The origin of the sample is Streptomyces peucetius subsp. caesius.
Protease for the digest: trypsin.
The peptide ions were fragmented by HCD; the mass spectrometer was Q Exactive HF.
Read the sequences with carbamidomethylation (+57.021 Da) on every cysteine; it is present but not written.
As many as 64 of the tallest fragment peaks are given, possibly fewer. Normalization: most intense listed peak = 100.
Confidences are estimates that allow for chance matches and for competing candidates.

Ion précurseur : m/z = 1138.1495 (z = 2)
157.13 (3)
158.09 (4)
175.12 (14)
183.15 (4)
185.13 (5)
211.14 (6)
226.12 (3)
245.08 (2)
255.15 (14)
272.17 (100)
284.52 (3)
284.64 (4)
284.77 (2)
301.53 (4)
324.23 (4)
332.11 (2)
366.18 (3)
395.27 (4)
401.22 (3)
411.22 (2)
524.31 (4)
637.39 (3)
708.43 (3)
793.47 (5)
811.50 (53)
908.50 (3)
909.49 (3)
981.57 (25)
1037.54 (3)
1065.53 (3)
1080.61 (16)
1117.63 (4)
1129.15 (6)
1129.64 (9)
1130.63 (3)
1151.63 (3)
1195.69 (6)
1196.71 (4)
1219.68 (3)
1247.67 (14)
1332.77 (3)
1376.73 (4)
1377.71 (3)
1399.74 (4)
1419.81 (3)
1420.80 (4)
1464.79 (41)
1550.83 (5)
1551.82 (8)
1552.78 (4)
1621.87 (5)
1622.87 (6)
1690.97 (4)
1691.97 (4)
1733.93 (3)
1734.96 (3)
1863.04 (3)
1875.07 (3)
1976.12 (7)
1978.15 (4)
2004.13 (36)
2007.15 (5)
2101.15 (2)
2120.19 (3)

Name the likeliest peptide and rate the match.
1. LAEPLLAMSIRPGDALLLEPR 0.99

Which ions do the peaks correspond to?
272.17 is y2; 811.50 is y7; 1464.79 is b14; 2004.13 is b19; 981.57 is y18^2+; 1080.61 is y10; 175.12 is y1; 255.15 is y2-17; 1129.64 is prec-17^2+; 1976.12 is a19; 211.14 is internal PL; 1129.15 is prec-18^2+; 1195.69 is b11; 1622.87 is y15-17 isotope; 1621.87 is y15-17; 185.13 is b2; 1550.83 is y14-17; 524.31 is b5; 324.23 is internal PLL; 395.27 is internal PLLA; 183.15 is internal PL-28; 158.09 is y1-17; 1419.81 is y13-17; 157.13 is a2; 1875.07 is b18; 1332.77 is y12-17; 1734.96 is y16-17; 637.39 is b6; 401.22 is y3; 708.43 is b7; 1219.68 is y11-17; 908.50 is b9-18; 411.22 is b4; 2101.15 is b20

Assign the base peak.
Ion y2 is the peak at m/z 272.17: the last 2 residues (PR), charge 1+.

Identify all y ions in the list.
y1, y2, y3, y7, y10 and y18.

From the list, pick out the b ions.
b2, b4, b5, b6, b7, b11, b14, b18, b19 and b20.